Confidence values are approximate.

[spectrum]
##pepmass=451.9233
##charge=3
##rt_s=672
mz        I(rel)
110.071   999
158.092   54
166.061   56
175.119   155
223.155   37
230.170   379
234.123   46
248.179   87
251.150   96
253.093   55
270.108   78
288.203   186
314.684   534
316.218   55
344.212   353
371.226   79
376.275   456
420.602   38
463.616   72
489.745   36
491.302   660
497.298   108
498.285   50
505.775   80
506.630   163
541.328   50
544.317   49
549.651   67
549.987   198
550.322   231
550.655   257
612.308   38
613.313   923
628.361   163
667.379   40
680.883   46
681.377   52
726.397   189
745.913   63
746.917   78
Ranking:
1. [TMT6plex]-NPGDLHDK[TMT6plex] - 99%
Mods: a TMT 6/10/11-plex tag on the N-terminus and a TMT 6/10/11-plex tag on K8
Formula: C53[13C]8H98N14[15N]2O18
Calculated mass: 1352.7454 Da
Mass error: +2.0 ppm
Intensity explained: 71%
Protein match: Elongin-A (TCEB3, Q5ZID8)
Location: 228-235
Protein's organism: Gallus gallus
Measured neutral mass: 1352.748 Da
Interpreted peaks: 110.071 -> Imm-H, 613.313 -> b4, 491.302 -> y2, 314.684 -> y3++, 376.275 -> y1, 230.170 -> intact tag, 344.212 -> b1, 726.397 -> b5, 628.361 -> y3, 251.150 -> int. LH, 505.775 -> y7++, 371.226 -> y4++, 270.108 -> int. PGD, 253.093 -> int. HD, 316.218 -> a1, 498.285 -> b3, 223.155 -> int. LH-CO, 489.745 -> b7++

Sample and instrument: Sample species: Gallus gallus. Sample conditions: strain: specific-pathogen-free chicken; material: bursa of Fabricius; fraction: 5. The proteins were cleaved with trypsin. Instrument and fragmentation method: Q Exactive Plus, HCD.